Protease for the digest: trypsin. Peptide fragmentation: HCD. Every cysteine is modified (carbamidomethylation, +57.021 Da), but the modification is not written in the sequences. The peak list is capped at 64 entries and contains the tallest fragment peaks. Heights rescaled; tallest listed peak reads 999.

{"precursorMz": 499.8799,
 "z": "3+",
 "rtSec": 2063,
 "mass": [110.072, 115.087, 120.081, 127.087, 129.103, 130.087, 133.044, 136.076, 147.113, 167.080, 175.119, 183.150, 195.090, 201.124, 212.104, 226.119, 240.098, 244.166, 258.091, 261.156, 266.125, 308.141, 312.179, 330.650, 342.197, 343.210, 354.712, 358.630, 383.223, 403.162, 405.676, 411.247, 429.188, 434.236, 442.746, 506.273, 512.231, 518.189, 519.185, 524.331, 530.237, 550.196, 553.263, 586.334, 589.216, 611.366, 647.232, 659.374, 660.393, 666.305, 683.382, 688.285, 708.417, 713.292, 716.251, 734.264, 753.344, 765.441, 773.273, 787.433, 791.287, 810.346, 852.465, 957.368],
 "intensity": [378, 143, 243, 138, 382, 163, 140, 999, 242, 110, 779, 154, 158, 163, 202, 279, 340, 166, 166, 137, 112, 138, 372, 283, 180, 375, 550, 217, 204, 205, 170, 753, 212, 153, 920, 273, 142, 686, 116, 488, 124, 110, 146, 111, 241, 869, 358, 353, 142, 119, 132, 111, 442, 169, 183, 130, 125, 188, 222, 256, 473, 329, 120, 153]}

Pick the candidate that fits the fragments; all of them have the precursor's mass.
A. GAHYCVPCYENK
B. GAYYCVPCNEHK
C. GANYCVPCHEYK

A
Matched b and y ions: 10 for A, 1 for B and 1 for C.

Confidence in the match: 0.99
Marked peaks: 110.072 -> imm H | 129.103 -> y1-H2O | 130.087 -> y1-NH3 | 133.044 -> imm C(cam) | 136.076 -> imm Y | 147.113 -> y1 | 261.156 -> y2 | 266.125 -> b3 | 405.676 -> y6(2+) | 429.188 -> b4 | 553.263 -> y4 | 589.216 -> b5 | 688.285 -> b6 | 713.292 -> y5 | 810.346 -> y6
Probable co-eluting peptide: GHTSFVNSCYPAR, 3+, precursor 499.23. Ions: 175.119 -> y1 | 343.210 -> y3 | 506.273 -> y4 | 530.237 -> b5 | 666.305 -> y5